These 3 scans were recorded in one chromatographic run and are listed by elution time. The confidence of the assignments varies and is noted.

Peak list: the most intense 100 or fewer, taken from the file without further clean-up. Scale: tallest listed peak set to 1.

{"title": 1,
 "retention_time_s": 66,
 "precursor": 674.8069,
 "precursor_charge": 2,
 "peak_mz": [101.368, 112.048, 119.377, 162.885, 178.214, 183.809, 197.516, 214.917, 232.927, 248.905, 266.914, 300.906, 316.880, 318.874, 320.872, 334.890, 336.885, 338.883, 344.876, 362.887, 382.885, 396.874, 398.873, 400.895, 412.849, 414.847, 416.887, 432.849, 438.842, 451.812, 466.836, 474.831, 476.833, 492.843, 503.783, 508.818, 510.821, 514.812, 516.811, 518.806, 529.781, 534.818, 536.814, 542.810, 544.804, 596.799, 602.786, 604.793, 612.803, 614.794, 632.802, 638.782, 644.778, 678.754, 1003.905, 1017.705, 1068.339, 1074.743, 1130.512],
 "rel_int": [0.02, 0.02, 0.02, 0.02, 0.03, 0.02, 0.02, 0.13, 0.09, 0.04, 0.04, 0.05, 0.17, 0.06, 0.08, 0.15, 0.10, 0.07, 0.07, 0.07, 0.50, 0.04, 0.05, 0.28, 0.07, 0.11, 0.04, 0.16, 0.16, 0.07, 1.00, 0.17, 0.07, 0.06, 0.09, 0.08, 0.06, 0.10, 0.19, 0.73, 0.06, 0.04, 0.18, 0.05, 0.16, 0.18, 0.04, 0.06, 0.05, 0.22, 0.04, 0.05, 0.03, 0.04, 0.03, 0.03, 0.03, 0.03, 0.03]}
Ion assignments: -
Candidates, best first: no reliable match
Precursor neutral mass: 1347.599 Da

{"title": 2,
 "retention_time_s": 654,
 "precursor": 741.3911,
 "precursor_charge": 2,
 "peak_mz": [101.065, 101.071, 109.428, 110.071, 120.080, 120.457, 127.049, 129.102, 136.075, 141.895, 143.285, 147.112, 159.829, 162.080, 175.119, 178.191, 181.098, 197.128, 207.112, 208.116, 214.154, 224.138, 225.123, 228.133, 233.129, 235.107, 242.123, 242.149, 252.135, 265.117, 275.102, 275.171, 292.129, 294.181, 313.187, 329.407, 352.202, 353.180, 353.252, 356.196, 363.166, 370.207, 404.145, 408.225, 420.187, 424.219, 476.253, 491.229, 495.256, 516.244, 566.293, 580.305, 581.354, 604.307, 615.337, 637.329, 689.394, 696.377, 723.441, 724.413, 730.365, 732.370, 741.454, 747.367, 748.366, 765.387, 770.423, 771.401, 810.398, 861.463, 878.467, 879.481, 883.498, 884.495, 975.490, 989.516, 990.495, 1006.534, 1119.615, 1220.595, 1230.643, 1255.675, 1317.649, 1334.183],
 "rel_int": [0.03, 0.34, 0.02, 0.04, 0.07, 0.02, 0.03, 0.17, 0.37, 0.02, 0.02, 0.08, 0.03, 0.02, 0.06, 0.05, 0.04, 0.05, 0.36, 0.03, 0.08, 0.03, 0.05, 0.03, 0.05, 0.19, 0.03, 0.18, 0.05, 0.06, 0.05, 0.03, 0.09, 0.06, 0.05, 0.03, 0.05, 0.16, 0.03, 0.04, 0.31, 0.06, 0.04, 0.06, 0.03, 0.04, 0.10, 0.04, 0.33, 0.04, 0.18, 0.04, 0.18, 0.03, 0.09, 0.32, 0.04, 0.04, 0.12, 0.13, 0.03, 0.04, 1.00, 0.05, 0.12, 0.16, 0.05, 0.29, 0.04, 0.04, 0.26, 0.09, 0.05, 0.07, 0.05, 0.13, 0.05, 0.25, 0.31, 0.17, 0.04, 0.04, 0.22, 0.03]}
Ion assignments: -
Candidates, best first: unidentified
Precursor neutral mass: 1480.768 Da

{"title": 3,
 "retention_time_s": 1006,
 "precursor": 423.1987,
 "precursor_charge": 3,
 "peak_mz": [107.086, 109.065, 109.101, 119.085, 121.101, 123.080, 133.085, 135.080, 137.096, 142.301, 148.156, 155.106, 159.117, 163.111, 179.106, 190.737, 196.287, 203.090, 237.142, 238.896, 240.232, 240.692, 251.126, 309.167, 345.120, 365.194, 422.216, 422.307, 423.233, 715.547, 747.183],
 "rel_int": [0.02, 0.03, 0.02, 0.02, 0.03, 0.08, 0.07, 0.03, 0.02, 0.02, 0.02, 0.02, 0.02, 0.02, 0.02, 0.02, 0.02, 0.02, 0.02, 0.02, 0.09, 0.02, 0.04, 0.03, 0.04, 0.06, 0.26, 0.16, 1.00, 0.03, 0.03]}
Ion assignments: -
Candidates, best first: no confident match
Precursor neutral mass: 1266.574 Da

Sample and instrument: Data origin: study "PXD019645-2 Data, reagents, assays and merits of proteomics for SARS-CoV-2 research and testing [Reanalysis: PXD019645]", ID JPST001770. Digestion protease: trypsin. Instrument used: Orbitrap Fusion Lumos.